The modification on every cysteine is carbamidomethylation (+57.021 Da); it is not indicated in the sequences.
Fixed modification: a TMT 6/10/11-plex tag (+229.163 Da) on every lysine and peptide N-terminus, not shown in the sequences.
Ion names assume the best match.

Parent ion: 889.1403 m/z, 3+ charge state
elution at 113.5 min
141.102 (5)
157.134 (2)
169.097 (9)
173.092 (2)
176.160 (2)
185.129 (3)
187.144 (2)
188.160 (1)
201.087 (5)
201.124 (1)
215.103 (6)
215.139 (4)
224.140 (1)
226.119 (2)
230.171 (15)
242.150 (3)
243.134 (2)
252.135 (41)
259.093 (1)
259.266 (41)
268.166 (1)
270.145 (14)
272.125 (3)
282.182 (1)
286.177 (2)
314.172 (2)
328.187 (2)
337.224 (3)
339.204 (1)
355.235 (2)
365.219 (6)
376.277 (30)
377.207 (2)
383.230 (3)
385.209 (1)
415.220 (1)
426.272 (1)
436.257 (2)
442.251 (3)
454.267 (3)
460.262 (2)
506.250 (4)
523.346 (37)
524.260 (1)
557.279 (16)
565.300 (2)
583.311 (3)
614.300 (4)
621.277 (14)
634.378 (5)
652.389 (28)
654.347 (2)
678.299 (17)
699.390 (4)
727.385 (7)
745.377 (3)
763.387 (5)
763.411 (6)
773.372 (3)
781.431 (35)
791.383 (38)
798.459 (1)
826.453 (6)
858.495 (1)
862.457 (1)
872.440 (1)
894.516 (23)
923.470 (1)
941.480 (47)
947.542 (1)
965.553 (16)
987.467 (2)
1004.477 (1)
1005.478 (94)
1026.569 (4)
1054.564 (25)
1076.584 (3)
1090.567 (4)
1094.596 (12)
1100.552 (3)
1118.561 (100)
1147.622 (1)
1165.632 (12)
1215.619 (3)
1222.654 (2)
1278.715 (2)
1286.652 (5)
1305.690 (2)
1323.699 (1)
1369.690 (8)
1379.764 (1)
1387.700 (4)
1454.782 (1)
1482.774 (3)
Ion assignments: 141.102 = PA-CO internal, 157.134 = LA-CO internal, 169.097 = PA internal, 173.092 = AT internal, 185.129 = LA internal, 187.144 = TL-CO internal, 201.087 = AE internal, 215.103 = VD internal, 215.139 = TL internal, 230.171 = whole tag, 243.134 = LE internal, 252.135 = PAT-H2O internal, 259.093 = EE internal, 268.166 = ATL-H2O internal, 270.145 = PAT internal, 272.125 = AEA internal, 282.182 = LPA internal, 286.177 = ATL internal, 314.172 = LAE internal, 328.187 = IVD internal, 376.277 = y1, 377.207 = b1, 383.230 = LPAT internal, 385.209 = N[+0.9840]GIV internal, 415.220 = TLAE internal, 442.251 = b2-CH4SO, 454.267 = PATLA internal, 506.250 = b2, 523.346 = y2, 557.279 = b3-CH4SO, 583.311 = PATLAE internal, 614.300 = b4-CH4SO, 621.277 = b3, 634.378 = y3-H2O, 652.389 = y3, 678.299 = b4, 727.385 = b5-CH4SO, 763.387 = a5, 773.372 = b5-H2O, 781.431 = y4, 791.383 = b5, 826.453 = b6-CH4SO, 872.440 = b6-H2O, 894.516 = y5, 941.480 = b7-CH4SO, 947.542 = y6-H2O, 965.553 = y6, 987.467 = b7-H2O, 1005.478 = b7, 1054.564 = b8-CH4SO, 1076.584 = y7-H2O, 1090.567 = a8, 1094.596 = y7, 1100.552 = b8-H2O, 1118.561 = b8, 1147.622 = y8-H2O, 1165.632 = y8, 1215.619 = b9, 1222.654 = b10-CH4SO, 1278.715 = y9, 1286.652 = b10, 1323.699 = b11-CH4SO, 1369.690 = b11-H2O, 1379.764 = y10, 1387.700 = b11, 1482.774 = b12-H2O
Plausible peptides:
- M[+15.9949]EN[+0.9840]GIVDLPATLAEALEEFK - 99%
Elemental formula: C113[13C]8H195N23[15N]2O39S
Calculated monoisotopic mass: 2664.3974 Da
Backbone bonds with an ion: 18 of 19
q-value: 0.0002
Neutral mass: 2664.399 Da

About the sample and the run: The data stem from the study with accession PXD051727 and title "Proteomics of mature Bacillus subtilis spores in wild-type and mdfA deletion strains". The sample under study is from Bacillus subtilis PY79. Sample conditions: strain: PY79; material: mature spores; extract: high pH reversed-phase peptide fraction; fraction: 4. Proteolysis was carried out with trypsin. Measured on Orbitrap Fusion.